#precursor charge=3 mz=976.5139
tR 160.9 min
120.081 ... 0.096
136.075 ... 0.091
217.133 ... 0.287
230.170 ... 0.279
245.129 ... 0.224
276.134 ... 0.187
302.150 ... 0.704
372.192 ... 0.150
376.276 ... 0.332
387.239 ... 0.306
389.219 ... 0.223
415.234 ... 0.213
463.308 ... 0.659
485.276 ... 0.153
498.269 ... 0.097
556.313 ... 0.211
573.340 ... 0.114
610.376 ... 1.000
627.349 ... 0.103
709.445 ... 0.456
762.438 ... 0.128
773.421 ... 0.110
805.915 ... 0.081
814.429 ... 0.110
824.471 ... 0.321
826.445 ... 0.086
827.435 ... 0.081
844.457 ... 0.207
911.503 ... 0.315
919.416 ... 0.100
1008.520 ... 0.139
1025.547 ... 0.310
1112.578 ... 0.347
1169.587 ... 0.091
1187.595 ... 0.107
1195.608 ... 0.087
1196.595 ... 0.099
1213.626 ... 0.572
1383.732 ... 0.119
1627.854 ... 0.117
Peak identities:
y3 610.376
int(PFG) 302.150
y2 463.308
y9 1213.626
y4 709.445
y8 1112.578
y1 376.276
y5 824.471
y6 911.503
y7 1025.547
int(PF-CO) 217.133
cleaved tag 230.170
int(PF) 245.129
b3 389.219
int(IPFG) 415.234
b5-NH3 556.313
b8 844.457
b2 276.134
b4-NH3 485.276
b3-NH3 372.192
y7-NH3 1008.520
y11 1383.732
y13 1627.854
b5 573.340
b7 773.421
y13^2 814.429
b11 1187.595
b6-NH3 627.349
y9-NH3 1196.595
immonium F 120.081
b11-H2O 1169.587
y9-H2O 1195.608
b8-H2O 826.445
y13-NH3^2 805.915
b8-NH3 827.435
Top hit: QFLLAAEAIDDIPFGITSNSDVFSK[TMT6plex] 0.99
Calculated monoisotopic mass: 2926.5167 Da
Error: +1.1 ppm
Taxon: Felis catus
Residues whose order the peaks leave open: Q1-F2, L4-A5, A6-E7, I9-D11, P13-F14, G15-I16

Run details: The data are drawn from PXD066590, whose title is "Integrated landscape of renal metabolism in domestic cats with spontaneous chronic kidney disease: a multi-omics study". Taxonomy: Felis catus. Conditions of this sample: material: kidney medulla. Cleavage enzyme: trypsin. These spectra were measured on Orbitrap Fusion Lumos.